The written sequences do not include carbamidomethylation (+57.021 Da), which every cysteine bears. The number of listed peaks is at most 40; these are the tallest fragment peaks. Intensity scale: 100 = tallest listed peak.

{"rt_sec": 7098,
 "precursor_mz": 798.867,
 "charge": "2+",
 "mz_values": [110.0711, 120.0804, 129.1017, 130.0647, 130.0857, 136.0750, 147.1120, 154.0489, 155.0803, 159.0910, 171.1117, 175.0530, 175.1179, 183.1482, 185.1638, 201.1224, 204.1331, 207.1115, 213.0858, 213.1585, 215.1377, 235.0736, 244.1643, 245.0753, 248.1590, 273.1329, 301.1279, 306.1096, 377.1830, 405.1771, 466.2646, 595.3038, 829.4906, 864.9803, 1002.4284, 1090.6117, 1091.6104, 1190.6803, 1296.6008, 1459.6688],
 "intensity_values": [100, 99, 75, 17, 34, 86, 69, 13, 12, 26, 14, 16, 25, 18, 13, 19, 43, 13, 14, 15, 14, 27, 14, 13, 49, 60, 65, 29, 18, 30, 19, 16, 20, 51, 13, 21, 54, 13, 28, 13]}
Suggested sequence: HYSVDDWVEFATK 0.99
Modified residues: none
Chemical formula: C74H101N17O23
Calculated monoisotopic mass: 1595.7256 Da
Explained intensity: 58%
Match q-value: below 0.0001
Source protein: GMP reductase (GMPR2, A0A671UPA9)
Position in protein: 100-112
Protein's organism: Sparus aurata
Fragment assignments: 110.0711 imm H, 120.0804 imm F, 136.0750 imm Y, 129.1017 y1-H2O, 147.1120 y1, 301.1279 b2, 273.1329 a2, 248.1590 y2, 130.0857 y1-NH3, 1296.6008 y11, 159.0910 imm W, 466.2646 y4, 595.3038 y5, 1459.6688 y12, 1002.4284 b8

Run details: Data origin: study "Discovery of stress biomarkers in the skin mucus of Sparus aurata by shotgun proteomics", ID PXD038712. In terms of species, the sample is from Sparus aurata. Conditions of this sample: material: skin mucus; treatment: hypoxia. The digesting enzyme was trypsin. MS used: Q Exactive.